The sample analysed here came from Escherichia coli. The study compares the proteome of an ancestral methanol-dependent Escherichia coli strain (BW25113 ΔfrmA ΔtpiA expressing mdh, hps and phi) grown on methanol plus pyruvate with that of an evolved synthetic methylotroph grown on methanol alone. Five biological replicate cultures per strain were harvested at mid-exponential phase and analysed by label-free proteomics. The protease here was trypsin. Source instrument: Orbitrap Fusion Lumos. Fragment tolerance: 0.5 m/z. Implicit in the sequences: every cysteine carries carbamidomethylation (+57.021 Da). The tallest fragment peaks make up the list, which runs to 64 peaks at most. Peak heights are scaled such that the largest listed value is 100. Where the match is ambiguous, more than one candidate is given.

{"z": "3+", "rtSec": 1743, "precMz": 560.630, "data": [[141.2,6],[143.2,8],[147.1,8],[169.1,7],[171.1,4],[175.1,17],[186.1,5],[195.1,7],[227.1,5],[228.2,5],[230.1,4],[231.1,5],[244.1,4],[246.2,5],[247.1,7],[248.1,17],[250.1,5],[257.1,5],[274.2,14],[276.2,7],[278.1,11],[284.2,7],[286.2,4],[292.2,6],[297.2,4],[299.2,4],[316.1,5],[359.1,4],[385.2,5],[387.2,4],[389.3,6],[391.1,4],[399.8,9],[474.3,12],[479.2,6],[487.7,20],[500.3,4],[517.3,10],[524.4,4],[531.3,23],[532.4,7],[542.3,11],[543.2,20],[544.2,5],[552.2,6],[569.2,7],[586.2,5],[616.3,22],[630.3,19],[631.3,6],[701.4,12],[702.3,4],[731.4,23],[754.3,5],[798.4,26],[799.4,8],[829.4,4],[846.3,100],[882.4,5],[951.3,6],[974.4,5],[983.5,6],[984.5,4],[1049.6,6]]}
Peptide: KYNYKGQPAVGPETK (confidence 0.99)
Formula: C76H118N20O23
Monoisotopic mass: 1678.8679 Da
Cleavages seen: 11 of 14
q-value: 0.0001
Protein's organism: Escherichia coli
Fragment matches:
* 147.1 = y1
* 230.1 = y2-H2O
* 231.1 = y2-NH3
* 248.1 = y2
* 274.2 = b2-H2O
* 292.2 = b2
* 359.1 = y3-H2O
* 389.3 = b3-NH3
* 399.8 = y8++
* 474.3 = y4
* 531.3 = y5
* 532.4 = y5 isotope
* 552.2 = b4-NH3
* 569.2 = b4
* 630.3 = y6
* 631.3 = y6 isotope
* 701.4 = y7
* 702.3 = y7 isotope
* 754.3 = b6
* 798.4 = y8
* 799.4 = y8 isotope
* 882.4 = b7
* 983.5 = y10
* 984.5 = y10 isotope